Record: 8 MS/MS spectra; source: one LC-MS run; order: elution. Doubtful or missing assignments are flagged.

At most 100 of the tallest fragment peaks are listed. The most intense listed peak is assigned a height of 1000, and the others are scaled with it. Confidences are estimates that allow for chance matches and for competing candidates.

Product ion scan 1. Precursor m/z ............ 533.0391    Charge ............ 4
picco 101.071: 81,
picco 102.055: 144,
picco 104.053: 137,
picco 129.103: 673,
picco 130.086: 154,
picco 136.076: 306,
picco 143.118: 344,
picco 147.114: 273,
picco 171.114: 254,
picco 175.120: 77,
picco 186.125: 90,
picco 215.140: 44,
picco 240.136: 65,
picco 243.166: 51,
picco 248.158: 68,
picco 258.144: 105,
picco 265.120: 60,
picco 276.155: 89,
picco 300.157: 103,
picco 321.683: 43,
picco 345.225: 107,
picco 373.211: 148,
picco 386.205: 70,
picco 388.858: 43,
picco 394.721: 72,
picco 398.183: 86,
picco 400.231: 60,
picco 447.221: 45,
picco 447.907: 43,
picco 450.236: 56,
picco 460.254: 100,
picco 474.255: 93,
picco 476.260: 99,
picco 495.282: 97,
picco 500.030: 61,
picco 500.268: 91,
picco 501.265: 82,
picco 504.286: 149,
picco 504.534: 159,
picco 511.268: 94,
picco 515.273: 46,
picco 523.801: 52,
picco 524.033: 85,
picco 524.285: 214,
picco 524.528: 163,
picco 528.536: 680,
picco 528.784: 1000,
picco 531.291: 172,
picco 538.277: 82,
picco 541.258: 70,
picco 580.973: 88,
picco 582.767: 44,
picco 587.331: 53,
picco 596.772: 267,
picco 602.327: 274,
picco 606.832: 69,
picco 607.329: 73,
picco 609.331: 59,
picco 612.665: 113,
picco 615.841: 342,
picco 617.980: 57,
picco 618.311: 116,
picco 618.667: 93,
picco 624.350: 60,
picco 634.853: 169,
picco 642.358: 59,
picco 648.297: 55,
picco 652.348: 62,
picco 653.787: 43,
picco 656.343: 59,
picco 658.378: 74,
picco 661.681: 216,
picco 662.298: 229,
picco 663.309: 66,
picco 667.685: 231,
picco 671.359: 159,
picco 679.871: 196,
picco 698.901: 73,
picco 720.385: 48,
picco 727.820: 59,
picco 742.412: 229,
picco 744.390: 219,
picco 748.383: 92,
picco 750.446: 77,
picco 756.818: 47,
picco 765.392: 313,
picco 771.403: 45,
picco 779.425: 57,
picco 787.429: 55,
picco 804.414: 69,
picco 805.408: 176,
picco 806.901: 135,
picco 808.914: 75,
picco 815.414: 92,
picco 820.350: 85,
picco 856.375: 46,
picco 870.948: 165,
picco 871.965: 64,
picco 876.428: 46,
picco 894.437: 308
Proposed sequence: unassigned
Several fragments fit a peptide of similar m/z: AVEYAADLGR, 2+, precursor 532.78. Ions: b2 171.11 | y1 175.12 | b3 300.16 | y3 345.23 | y4 460.25 | y5 531.29 | y6 602.33 | y7 765.39 | y8 894.44

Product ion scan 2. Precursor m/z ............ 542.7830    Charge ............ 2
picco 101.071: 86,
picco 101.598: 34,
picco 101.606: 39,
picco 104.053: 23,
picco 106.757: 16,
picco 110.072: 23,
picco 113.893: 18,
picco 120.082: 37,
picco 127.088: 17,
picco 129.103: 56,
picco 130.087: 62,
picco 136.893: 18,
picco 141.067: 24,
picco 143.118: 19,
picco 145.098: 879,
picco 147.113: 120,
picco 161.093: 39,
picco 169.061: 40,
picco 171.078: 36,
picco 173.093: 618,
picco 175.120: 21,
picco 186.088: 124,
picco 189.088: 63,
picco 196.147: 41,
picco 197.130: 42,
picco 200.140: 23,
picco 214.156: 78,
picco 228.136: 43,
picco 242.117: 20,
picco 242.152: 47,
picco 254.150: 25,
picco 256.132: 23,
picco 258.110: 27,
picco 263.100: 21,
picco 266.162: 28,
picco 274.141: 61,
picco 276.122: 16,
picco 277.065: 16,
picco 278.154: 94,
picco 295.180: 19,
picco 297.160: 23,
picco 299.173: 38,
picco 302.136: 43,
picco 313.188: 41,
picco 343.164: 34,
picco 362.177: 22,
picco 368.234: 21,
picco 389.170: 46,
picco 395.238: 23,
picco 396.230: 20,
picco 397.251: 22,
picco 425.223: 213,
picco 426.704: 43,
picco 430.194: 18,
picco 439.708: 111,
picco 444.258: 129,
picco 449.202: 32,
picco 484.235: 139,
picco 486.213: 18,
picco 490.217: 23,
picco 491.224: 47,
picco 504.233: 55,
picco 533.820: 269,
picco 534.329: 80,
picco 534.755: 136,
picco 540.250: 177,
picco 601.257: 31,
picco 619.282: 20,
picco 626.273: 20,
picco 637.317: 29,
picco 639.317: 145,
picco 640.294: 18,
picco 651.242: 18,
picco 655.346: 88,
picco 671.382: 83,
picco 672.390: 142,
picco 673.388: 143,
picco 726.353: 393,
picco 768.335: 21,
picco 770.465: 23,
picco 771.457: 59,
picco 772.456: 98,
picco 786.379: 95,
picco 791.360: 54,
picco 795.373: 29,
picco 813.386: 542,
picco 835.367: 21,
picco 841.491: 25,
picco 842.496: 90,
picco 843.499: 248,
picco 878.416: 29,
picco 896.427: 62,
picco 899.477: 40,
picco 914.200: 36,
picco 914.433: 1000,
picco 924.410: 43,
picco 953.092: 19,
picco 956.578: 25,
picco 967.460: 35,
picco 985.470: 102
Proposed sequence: ANLMEELHK, probability 55%
Fragment annotation: y1 147.11 | y3 397.25 | y5 655.35 | y6 786.38 | y7 899.48 | b2 186.09 | b3 299.17 | y1-H2O 129.10 | y1-NH3 130.09 | y2-H2O 266.16 | b2-NH3 169.06 | Imm-M 104.05 | Imm-H 110.07
Likely co-fragmented peptide: TATSSVDFMK, 2+, precursor 543.76. Ions: b2 173.09 | b3 274.14 | y2 278.15 | y3 425.22 | y4 540.25 | y5 639.32 | y6 726.35 | y7 813.39 | y8 914.43 | y9 985.47

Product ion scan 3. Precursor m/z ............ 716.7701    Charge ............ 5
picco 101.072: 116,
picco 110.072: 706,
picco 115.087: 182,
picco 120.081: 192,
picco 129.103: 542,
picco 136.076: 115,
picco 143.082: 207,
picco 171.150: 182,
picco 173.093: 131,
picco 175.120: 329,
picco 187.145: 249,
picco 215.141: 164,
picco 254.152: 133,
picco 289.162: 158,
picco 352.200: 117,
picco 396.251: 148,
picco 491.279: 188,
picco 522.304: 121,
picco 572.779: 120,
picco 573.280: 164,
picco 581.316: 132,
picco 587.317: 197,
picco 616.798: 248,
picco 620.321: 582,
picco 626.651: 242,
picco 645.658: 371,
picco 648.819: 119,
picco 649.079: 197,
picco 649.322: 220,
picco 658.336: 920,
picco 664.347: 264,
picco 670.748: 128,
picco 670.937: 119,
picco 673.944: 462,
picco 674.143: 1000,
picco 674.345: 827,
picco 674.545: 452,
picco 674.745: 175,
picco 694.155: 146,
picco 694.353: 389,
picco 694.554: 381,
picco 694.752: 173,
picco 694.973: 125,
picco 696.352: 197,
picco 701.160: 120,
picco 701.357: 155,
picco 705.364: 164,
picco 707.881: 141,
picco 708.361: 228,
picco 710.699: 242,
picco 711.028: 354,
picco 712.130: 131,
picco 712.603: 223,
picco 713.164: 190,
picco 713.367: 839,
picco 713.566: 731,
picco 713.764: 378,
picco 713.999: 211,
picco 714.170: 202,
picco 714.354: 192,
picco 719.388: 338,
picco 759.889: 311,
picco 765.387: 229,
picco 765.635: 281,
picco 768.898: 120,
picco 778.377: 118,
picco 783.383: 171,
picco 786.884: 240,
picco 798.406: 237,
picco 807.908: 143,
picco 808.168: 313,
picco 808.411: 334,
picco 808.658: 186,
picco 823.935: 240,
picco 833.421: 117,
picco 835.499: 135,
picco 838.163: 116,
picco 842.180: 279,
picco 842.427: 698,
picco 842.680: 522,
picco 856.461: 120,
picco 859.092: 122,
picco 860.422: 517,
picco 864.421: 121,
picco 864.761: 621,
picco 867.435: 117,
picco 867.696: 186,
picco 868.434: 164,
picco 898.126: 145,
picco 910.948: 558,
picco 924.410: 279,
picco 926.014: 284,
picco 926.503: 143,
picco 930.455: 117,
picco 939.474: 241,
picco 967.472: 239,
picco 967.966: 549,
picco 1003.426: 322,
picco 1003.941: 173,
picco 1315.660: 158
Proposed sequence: LTHK[Acetyl]IRPDAEGEEKLTFEQPFTNHVEGMKR, probability 95%
Molecular formula: C157H247N45O49S | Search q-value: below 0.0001 | Taxon: Nitratidesulfovibrio vulgaris | Residues whose order the peaks leave open: I5-R6, P7-E13, E18-Q19, P20-N23, G27-K29
Fragment annotation: y1 175.12 | y4 491.28 | y5 620.32 | y6 719.39 | y7 856.46 | y11 1315.66 | y11^2 658.34 | y13^2 786.88 | y14^2 860.42 | y15^2 910.95 | y16^2 967.47 | y24^3 930.46 | y28^5 673.94 | y29^5 694.16 | b2 215.14 | b3 352.20 | b4 522.30 | b6^2 396.25 | b13^2 759.89 | b14^2 823.94 | b15^3 587.32 | y11-H2O^2 649.32 | y13-NH3^2 778.38 | a2 187.15 | precursor-H2O^5 713.16 | precursor-NH3^5 713.37 | int(PFTNHV) 696.35 | Imm-Q 101.07 | Imm-H 110.07 | Imm-F 120.08 | y28^5 iso1 674.14 | y28^5 iso2 674.35 | y28^5 iso3 674.55 | y29^5 iso1 694.35 | y29^5 iso2 694.55 | y29^5 iso3 694.75 | precursor-NH3^5 iso1 713.57 | precursor-NH3^5 iso2 713.76 | y16^2 iso1 967.97

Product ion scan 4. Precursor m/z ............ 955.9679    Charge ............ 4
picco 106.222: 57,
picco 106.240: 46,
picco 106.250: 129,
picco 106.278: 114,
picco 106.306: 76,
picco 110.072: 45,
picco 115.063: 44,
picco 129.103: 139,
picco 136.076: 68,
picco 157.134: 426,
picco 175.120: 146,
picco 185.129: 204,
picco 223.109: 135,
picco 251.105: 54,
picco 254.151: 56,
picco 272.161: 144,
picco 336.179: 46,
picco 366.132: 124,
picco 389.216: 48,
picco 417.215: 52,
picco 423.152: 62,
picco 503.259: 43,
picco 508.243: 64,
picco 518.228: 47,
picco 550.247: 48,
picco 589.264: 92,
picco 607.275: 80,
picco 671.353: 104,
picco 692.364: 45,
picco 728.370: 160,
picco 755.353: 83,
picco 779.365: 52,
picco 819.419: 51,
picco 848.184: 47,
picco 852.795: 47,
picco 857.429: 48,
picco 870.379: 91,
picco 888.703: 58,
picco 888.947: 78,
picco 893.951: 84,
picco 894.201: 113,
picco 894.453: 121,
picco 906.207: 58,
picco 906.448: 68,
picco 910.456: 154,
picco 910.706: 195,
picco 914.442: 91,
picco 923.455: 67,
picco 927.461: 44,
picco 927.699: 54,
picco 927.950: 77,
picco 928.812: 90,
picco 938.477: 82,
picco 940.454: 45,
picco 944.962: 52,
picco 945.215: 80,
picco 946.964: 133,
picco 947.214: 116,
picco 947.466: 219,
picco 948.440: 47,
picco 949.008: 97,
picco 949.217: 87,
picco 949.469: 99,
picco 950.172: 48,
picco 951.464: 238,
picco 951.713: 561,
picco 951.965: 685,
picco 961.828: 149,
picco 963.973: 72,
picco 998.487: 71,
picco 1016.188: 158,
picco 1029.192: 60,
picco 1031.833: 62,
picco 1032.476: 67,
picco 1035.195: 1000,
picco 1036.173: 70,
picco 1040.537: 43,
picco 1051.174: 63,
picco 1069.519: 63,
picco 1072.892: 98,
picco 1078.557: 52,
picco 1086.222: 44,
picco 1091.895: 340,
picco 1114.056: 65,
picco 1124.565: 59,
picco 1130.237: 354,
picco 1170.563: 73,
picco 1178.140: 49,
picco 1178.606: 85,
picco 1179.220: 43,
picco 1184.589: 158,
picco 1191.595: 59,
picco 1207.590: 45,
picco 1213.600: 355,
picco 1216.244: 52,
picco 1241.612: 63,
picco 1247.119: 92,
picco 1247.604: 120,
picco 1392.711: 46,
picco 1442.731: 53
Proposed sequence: unassigned

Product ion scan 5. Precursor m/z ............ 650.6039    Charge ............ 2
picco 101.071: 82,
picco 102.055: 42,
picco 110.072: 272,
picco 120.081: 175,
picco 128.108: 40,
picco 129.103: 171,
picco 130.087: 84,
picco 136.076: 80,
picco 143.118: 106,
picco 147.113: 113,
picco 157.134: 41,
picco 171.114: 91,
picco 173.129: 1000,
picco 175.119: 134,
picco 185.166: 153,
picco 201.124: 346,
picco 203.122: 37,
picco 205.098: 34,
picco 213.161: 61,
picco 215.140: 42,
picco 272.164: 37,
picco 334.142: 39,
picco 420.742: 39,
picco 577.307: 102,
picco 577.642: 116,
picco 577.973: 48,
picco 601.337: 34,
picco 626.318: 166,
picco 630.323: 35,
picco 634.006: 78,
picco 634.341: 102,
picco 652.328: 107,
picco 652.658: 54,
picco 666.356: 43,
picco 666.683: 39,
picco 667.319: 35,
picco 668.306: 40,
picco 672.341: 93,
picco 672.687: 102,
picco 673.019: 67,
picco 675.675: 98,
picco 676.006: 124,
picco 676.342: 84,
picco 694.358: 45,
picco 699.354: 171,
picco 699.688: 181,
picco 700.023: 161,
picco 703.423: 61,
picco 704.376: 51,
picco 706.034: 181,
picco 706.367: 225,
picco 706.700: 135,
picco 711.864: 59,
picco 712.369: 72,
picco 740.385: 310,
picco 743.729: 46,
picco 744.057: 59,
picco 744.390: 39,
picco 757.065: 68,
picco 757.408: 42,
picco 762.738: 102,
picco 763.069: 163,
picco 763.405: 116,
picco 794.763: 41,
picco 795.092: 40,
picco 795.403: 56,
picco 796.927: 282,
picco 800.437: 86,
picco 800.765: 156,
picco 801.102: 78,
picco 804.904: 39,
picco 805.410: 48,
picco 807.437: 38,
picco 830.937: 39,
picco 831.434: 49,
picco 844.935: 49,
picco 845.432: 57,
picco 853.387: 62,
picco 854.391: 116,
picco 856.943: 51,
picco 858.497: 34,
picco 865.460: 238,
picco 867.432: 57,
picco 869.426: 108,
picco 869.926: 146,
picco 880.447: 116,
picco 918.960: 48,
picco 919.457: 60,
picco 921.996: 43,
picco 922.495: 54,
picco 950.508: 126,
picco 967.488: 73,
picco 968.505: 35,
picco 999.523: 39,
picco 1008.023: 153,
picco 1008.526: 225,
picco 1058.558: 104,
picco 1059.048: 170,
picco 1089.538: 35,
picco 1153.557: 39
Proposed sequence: no peptide assigned

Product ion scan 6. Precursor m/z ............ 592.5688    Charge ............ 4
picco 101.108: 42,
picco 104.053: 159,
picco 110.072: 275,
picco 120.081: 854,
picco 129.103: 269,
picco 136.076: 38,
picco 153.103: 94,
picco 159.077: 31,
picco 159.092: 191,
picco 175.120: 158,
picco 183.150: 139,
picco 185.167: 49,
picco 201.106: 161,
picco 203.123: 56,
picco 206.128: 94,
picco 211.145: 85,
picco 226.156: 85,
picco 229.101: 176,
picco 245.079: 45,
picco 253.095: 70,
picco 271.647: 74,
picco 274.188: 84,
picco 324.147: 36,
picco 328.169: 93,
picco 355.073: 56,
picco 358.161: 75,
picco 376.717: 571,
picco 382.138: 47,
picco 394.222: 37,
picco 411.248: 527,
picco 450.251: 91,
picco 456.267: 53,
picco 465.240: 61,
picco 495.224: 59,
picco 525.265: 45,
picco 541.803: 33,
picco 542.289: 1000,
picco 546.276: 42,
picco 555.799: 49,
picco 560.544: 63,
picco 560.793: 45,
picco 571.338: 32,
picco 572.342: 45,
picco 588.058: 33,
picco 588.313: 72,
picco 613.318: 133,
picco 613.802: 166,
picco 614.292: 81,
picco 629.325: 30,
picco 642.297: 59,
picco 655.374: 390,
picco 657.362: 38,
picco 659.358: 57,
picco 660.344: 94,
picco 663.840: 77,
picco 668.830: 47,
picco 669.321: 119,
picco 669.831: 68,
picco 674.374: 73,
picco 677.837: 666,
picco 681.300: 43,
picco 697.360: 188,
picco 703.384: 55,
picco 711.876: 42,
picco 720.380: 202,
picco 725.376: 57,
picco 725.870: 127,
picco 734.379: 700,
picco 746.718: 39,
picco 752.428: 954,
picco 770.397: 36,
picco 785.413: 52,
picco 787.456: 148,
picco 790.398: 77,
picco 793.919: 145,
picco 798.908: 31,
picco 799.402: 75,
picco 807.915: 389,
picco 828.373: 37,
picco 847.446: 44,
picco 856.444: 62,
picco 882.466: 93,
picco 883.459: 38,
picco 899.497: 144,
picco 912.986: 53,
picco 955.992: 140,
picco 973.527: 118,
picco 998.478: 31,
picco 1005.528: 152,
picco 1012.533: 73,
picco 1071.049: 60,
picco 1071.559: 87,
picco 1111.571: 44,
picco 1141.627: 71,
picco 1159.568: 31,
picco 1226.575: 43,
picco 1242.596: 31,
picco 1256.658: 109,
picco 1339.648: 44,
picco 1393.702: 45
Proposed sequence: unidentified

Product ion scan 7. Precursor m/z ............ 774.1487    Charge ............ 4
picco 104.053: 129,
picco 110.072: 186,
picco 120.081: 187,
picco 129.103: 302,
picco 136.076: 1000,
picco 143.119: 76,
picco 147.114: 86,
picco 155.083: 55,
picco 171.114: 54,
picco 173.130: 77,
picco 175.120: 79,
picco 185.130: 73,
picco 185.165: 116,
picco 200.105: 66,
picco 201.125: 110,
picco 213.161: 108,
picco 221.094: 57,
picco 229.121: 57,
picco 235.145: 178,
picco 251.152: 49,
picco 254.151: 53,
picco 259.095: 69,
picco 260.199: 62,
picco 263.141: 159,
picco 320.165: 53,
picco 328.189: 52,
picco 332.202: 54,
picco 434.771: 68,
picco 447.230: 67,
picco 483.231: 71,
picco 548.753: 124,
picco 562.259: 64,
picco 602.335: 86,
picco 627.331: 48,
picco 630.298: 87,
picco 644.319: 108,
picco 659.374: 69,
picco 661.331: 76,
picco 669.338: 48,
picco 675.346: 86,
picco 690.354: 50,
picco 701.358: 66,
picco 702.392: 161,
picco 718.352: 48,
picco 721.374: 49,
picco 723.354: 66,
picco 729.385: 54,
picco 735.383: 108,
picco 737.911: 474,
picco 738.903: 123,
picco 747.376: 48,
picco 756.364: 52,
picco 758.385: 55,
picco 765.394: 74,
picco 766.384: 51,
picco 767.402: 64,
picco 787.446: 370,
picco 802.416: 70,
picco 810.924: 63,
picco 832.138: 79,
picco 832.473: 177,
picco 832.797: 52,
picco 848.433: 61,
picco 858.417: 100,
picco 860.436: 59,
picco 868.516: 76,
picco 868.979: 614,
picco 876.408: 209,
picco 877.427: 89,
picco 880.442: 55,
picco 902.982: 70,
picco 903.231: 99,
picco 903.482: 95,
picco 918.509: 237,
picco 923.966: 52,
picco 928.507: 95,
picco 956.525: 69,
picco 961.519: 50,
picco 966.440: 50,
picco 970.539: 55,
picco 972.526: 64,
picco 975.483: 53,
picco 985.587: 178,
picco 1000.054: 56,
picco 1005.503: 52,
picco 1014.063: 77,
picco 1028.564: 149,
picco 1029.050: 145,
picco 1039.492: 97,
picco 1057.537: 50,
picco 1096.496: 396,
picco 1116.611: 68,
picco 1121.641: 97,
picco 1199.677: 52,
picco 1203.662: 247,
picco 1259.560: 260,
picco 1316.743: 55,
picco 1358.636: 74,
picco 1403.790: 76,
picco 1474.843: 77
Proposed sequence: unidentified

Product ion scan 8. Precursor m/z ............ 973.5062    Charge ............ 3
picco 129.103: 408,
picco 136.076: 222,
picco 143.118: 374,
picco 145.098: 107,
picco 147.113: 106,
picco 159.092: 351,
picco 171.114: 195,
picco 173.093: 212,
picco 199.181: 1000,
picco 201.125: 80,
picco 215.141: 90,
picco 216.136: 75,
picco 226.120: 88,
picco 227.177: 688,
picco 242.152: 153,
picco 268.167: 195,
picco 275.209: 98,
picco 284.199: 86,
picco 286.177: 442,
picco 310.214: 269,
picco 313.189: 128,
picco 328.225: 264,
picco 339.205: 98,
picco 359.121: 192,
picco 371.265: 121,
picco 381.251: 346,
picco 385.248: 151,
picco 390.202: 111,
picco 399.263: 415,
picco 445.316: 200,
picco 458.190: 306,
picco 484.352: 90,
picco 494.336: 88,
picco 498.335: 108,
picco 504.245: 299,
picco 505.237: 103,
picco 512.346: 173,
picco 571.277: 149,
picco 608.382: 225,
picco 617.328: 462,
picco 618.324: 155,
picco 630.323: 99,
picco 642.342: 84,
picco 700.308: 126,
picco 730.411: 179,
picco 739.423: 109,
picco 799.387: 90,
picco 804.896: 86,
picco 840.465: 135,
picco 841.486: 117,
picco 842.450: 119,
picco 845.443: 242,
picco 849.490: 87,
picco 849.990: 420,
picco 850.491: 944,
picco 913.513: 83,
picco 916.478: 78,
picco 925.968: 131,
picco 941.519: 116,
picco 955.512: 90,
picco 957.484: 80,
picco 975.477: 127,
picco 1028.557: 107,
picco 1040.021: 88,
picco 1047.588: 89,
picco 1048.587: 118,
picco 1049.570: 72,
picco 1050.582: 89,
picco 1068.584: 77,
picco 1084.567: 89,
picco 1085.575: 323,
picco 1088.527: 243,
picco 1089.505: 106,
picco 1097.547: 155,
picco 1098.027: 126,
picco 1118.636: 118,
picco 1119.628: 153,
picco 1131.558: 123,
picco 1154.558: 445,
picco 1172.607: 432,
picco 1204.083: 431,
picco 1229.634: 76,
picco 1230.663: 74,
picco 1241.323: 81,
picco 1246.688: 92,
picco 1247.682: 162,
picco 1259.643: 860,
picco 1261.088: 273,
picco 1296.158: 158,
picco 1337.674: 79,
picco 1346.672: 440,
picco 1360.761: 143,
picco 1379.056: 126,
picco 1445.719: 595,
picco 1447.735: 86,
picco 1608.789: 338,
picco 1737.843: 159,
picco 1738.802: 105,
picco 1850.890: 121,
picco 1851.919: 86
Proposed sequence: not identified

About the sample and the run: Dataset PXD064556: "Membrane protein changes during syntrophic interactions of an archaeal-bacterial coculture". Species in the dataset: Nitratidesulfovibrio vulgaris str. Hildenborough and Methanococcus maripaludis S2. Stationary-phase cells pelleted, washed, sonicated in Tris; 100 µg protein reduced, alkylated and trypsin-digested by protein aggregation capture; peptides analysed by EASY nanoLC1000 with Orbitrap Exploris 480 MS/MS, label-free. Conditions of this sample: material: whole cells; medium: CCMA medium, anaerobic, 37 °C; time: stationary phase. Protease used: trypsin. Instrument used: Orbitrap Exploris 480. Fragmentation used: HCD.